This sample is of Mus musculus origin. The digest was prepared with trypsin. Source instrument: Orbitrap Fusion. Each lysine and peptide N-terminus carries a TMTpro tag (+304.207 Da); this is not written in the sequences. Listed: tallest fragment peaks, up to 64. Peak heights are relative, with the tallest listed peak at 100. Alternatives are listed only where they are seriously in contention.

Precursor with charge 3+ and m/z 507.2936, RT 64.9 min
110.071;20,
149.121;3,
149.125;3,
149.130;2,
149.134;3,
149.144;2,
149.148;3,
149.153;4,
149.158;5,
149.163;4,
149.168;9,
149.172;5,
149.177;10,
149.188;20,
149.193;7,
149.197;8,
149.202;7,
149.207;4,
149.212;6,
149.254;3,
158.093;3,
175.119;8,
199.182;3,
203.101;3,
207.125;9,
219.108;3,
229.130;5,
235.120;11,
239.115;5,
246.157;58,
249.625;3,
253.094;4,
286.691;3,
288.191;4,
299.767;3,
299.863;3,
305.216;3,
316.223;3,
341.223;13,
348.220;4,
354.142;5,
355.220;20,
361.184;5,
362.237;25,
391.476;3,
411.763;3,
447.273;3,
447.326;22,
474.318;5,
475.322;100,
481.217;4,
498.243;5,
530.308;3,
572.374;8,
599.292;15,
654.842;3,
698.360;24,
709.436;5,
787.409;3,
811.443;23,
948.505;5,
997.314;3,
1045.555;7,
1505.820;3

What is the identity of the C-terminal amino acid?
Arginine, R.

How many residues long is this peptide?
Peptide length = 11 residues.

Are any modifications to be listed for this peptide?
Modifications to report: none.

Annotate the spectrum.
y1 (175.119) | y2 (246.157) | y3 (361.184) | y4 (498.243) | y4^2+ (249.625) | y5 (599.292) | y6 (698.360) | y7 (811.443) | y8 (948.505) | y9 (1045.555) | b1 (362.237) | b2 (475.322) | b3 (572.374) | b4 (709.436) | b4^2+ (355.220) | b5^2+ (411.763) | y1-NH3 (158.093) | y2-NH3 (229.130) | y4-NH3 (481.217) | a2 (447.326) | internal PH-CO (207.125) | internal PH (235.120) | internal TH (239.115) | internal HD (253.094) | internal THD (354.142) | internal PHLV (447.273) | imm(H) (110.071) | cleaved tag (305.216)

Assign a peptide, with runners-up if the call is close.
{"GIPHLVTHDAR": 0.99}